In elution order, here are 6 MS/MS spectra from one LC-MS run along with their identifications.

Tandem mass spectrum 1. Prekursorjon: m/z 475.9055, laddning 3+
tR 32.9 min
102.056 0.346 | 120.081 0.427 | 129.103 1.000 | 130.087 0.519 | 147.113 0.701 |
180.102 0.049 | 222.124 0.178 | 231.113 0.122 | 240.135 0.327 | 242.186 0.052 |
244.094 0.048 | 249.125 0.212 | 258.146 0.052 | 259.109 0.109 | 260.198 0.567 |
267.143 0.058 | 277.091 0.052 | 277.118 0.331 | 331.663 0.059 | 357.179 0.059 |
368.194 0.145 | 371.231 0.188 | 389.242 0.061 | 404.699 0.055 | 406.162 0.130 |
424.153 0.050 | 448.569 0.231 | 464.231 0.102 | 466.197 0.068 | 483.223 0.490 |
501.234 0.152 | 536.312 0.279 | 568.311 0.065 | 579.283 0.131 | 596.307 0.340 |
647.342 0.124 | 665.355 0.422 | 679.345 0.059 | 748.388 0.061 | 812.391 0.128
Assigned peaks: a1 (102.056), immonium F (120.081), y1-18 (129.103), y1-17 (130.087), y1 (147.113), b2-18 (240.135), y2-18 (242.186), internal QD (244.094), internal EF-28 (249.125), b2 (258.146), internal EF-18 (259.109), y2 (260.198), internal EF (277.118), internal QDL (357.179), b3-18 (368.194), y3-18 (371.231), y3 (389.242), internal EFE (406.162), b4-18 (483.223), b4 (501.234), y4 (536.312), b5-18 (596.307), y5-18 (647.342), y5 (665.355), y6-64 (748.388), y6 (812.391)
Putative peptide: EKQDLM[+15.9949]EFEIK
Estimated confidence: 99%
Molecular formula: C62H100N14O22S | Explained intensity: 85% | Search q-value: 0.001 | Organism: Dictyostelium discoideum

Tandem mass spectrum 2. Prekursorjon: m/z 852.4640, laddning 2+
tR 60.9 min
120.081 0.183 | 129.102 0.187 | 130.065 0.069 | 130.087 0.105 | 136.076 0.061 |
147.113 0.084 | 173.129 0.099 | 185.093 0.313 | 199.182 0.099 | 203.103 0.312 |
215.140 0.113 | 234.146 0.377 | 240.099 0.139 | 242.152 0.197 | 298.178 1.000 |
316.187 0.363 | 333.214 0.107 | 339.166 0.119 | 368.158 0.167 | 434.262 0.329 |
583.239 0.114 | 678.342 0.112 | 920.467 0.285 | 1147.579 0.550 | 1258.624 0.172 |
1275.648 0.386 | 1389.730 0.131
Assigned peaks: y1-18 (129.102), y1-17 (130.087), y1 (147.113), b2-18 (185.093), b2 (203.103), internal TL (215.140), y2 (234.146), internal LQ (242.152), b3-18 (298.178), b3 (316.187), y3 (333.214), y4 (434.262), y8 (920.467), y10 (1147.579), y11-17 (1258.624), y11 (1275.648)
Putative peptide: TTLLQNLDELETVSK
Estimated confidence: 99%
Molecular formula: C73H126N18O28 | Explained intensity: 79% | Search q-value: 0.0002

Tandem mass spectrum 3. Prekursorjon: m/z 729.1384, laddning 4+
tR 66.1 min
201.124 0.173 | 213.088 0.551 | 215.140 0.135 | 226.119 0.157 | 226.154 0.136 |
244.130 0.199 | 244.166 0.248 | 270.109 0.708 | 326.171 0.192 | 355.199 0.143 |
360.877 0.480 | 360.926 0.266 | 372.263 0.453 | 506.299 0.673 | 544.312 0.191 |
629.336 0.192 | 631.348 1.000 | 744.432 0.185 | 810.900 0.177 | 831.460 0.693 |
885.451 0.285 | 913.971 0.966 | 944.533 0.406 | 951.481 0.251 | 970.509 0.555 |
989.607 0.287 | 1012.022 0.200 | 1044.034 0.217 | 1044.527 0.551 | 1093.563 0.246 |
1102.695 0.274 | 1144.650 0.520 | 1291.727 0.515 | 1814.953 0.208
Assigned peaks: internal TV (201.124), internal PD (213.088), y2-18 (226.154), internal DK (244.130), y2 (244.166), internal GPD (270.109), internal PDL (326.171), y3 (372.263), y5 (544.312), y6 (631.348), y7 (744.432), y8 (831.460), y16^2 (885.451), y17^2 (913.971), y9 (944.533), y18^2 (970.509), y19^2 (1044.034), y20^2 (1093.563), y11 (1144.650), y12 (1291.727)
Putative peptide: VVFGPDLVM[+15.9949]LGPDEHFTVLSLSGDKPK
Estimated confidence: 99%
Molecular formula: C133H209N31O40S | Explained intensity: 68% | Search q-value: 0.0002 | Organism: Dictyostelium discoideum

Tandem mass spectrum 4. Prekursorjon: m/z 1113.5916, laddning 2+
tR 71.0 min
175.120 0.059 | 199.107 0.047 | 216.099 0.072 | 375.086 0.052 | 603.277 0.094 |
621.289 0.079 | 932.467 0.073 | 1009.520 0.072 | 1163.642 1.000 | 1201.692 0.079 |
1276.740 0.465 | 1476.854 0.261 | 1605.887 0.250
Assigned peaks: y1 (175.120), internal PT (199.107), internal TN (216.099), b5-18 (603.277), b5 (621.289), y10 (1163.642), y11 (1276.740), y13 (1476.854), y14 (1605.887)
Putative peptide: EYTNIESILPTTNVLYVTR
Estimated confidence: 90%
Molecular formula: C100H160N24O33 | Explained intensity: 89% | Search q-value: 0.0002 | Organism: Dictyostelium discoideum

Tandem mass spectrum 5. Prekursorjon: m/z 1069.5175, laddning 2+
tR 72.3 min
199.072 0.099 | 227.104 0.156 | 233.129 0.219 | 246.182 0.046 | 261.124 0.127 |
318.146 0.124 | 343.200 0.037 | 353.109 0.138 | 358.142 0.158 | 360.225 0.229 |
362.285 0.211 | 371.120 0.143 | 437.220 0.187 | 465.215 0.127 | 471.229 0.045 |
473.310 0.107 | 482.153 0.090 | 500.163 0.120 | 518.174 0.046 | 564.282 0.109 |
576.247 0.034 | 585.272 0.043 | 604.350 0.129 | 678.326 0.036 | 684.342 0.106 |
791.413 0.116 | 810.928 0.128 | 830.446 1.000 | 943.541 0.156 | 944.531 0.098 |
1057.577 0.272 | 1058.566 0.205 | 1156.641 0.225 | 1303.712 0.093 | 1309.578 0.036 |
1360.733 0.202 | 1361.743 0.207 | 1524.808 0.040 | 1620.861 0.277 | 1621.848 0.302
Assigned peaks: internal EP (227.104), internal PY-28 (233.129), y2 (246.182), internal PY (261.124), internal PYG (318.146), y3-17 (343.200), internal PEM (358.142), y3 (360.225), b4-18 (371.120), internal PYGF (465.215), internal LPEM (471.229), y4 (473.310), b5-18 (500.163), b5 (518.174), internal PYGFV (564.282), internal PEMIN (585.272), y5 (604.350), internal PYGFVN (678.326), internal PEMINV (684.342), y14^2 (810.928), y7 (830.446), y9 (1057.577), y10 (1156.641), y11 (1303.712), y12 (1360.733), y12 iso1 (1361.743), y14 (1620.861)
Putative peptide: EGDSEPYGFVNLPEMINVK
Estimated confidence: 99%
Molecular formula: C95H144N22O32S | Explained intensity: 72% | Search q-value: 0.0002 | Organism: Dictyostelium discoideum

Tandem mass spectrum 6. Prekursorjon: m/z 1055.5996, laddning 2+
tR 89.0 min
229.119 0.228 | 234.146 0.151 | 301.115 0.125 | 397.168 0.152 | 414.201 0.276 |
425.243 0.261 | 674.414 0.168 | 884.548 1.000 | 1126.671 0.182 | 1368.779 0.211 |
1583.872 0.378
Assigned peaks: b2 (229.119), y2 (234.146), internal DAN (301.115), b4-17 (397.168), b4 (414.201), internal PIVD (425.243), y6 (674.414), y8 (884.548), y10 (1126.671), y12 (1368.779), y15 (1583.872)
Putative peptide: IDANLGGTELLEPIVDILSK
Estimated confidence: 90%
Molecular formula: C94H160N22O32 | Explained intensity: 100% | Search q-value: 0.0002 | Organism: Dictyostelium discoideum

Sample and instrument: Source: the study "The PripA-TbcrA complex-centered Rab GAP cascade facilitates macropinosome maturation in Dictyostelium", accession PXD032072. Sample species: Dictyostelium discoideum. The protease used was trypsin. Spectra were recorded on Q Exactive using HCD fragmentation.